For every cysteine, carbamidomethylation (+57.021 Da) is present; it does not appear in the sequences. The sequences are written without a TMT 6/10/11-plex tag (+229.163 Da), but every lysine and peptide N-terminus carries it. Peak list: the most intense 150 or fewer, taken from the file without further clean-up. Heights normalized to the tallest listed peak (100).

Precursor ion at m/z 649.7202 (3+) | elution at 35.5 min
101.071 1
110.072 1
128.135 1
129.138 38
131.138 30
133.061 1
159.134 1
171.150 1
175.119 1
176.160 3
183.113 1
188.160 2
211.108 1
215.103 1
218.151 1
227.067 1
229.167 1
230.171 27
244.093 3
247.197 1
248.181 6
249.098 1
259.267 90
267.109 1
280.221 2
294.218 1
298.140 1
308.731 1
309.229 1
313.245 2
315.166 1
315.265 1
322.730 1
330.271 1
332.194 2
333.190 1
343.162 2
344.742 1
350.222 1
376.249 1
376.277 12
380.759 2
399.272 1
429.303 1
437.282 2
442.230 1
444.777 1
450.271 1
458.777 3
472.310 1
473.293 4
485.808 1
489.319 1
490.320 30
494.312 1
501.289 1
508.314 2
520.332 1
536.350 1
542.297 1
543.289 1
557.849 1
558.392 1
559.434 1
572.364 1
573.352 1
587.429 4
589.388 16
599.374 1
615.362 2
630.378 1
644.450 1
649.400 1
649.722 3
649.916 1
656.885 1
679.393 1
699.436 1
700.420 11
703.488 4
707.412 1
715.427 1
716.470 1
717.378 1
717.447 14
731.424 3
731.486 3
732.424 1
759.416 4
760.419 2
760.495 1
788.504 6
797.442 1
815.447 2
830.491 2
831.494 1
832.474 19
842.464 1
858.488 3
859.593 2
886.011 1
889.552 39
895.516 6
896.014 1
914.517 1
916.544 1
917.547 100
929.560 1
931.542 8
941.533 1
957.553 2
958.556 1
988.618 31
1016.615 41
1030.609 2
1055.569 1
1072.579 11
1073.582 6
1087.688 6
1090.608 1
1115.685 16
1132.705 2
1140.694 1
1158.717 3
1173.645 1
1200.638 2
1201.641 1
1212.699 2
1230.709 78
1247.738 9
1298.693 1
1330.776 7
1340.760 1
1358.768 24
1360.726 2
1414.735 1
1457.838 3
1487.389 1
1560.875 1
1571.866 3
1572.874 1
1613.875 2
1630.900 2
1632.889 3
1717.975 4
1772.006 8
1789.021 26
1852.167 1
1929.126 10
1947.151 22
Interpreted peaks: 376.277 [y(1) +K]; 490.320 [y(2) +N]; 589.388 [y(3) +V]; 717.447 [y(4) +Q]; 832.474 [y(5) +D]; 931.542 [y(6) +V]; 1030.609 [y(7) +V]; 1360.726 [y(11)]; 587.429 [b(1) +K]; 294.218 [b(1)^2+]; 644.450 [b(2) +G]; 322.730 [b(2)^2+]; 731.486 [b(3) +S]; 788.504 [b(4) +G]; 917.547 [b(5) +E]; 1016.615 [b(6) +V]; 1115.685 [b(7) +V]; 1230.709 [b(8) +D]; 1358.768 [b(9) +Q]; 1457.838 [b(10) +V]; 472.310 [y(2)-H2O]; 473.293 [y(2)-NH3]; 572.364 [y(3)-NH3]; 699.436 [y(4)-H2O]; 700.420 [y(4)-NH3]; 815.447 [y(5)-NH3]; 914.517 [y(6)-NH3]; 450.271 [b(5)-H2O^2+]; 1212.699 [b(8)-H2O]; 1340.760 [b(9)-H2O]; 559.434 [a(1)]; 703.488 [a(3)]; 889.552 [a(5)]; 988.618 [a(6)]; 1087.688 [a(7)]; 1330.776 [a(9)]; 649.722 [precursor^3+]; 1947.151 [precursor]; 215.103 [int. VD]; 244.093 [int. DQ]; 343.162 [int. VDQ]; 442.230 [int. VVDQ]; 101.071 [imm(Q)]; 230.171 [cleaved tag]; 128.135 [reporter]; 129.138 [reporter]; 131.138 [reporter]
Best candidate: KGSGEVVDQVNK (high, 99%)
Modified residues: only the fixed ones
Calculated mass: 1946.1405 Da
Precursor mass error: -0.9 ppm
Share of listed intensity explained: 68%
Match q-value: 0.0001
Neutral mass: 1946.139 Da
Order not shown by the fragments: none

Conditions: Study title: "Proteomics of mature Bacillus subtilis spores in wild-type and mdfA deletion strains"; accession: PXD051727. The sample was obtained from Bacillus subtilis PY79. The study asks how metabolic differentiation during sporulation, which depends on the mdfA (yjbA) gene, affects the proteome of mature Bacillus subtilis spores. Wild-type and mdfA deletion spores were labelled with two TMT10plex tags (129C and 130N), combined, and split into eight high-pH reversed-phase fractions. Protease: trypsin. Mass spectrometer: Orbitrap Fusion.